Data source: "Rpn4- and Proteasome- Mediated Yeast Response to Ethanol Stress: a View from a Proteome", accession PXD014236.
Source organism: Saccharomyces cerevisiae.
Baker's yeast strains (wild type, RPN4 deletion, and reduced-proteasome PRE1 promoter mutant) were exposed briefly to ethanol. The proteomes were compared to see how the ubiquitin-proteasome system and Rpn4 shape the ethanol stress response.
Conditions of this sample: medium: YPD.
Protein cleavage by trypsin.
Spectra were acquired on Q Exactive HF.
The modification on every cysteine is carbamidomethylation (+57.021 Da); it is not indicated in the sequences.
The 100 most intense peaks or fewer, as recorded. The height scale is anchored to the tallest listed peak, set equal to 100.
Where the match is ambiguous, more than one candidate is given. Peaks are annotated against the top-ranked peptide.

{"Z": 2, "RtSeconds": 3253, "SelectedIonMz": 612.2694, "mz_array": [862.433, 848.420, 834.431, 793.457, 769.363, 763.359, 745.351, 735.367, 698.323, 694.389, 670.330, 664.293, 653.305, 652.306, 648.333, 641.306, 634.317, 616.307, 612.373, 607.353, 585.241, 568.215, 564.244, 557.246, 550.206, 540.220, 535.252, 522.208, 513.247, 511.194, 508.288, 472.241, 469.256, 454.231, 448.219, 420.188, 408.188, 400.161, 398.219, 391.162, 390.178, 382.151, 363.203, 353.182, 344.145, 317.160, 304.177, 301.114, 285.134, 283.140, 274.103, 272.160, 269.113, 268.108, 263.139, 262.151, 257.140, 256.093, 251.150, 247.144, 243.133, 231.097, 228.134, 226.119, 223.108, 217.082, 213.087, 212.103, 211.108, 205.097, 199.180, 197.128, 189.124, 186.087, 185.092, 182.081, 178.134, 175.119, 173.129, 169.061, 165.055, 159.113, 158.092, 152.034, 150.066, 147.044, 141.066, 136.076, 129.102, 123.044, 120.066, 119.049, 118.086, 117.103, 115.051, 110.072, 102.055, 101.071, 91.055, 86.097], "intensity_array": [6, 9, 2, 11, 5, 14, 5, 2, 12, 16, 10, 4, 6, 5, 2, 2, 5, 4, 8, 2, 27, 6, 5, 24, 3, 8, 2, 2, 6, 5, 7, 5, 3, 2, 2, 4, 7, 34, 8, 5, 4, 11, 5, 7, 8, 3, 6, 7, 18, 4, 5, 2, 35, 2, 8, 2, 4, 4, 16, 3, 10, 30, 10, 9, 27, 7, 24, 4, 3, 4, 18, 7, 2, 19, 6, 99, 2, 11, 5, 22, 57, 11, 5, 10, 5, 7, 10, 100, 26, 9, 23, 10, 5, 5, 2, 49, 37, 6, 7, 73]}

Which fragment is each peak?
182.081,y1
269.113,y2
186.087,b2
301.114,b3
585.241,b5
698.323,b6
769.363,b7
169.061,b2-NH3
568.215,b5-NH3
158.092,a2
557.246,a5
670.330,a6
256.093,int. GES-H2O
274.103,int. GES
391.162,int. QDF
398.219,int. FHI
400.161,int. DFH
469.256,int. FHIA
513.247,int. DFHI
86.097,imm. L/I
101.071,imm. Q
102.055,imm. E
110.072,imm. H
136.076,imm. Y

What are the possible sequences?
{"GQDFHIAGESY": "99%"}

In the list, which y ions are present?
y1 and y2.

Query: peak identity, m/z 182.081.
Peak at m/z 182.081, assigned y1: the last residue (Y), charge 1+.